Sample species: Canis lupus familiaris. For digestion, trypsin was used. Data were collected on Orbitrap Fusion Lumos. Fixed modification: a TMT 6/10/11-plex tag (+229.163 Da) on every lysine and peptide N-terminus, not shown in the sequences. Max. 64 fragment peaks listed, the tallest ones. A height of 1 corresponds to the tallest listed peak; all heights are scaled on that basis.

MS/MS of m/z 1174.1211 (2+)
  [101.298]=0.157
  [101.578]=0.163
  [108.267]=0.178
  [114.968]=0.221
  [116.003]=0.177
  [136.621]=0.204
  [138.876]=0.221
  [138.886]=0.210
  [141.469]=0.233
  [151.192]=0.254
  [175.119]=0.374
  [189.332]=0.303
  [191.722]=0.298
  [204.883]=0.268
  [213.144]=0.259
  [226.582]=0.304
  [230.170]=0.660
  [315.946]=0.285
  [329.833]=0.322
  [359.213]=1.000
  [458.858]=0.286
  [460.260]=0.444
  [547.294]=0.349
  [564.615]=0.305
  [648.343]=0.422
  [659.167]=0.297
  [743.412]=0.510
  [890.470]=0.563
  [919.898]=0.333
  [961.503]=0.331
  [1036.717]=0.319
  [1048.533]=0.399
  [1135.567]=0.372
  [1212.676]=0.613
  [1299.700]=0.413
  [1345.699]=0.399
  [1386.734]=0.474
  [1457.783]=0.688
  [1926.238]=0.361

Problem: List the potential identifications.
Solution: {"ETSTLEASSPLWTGQILER": 0.99}

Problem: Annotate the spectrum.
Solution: 175.12 y_1, 230.17 cleaved tag, 359.21 b_1, 460.26 b_2, 547.29 b_3, 648.34 b_4, 743.41 b_5-H2O, 890.47 b_6, 961.50 b_7, 1048.53 b_8, 1135.57 b_9, 1212.68 y_10, 1299.70 y_11, 1345.70 b_11, 1386.73 y_12, 1457.78 y_13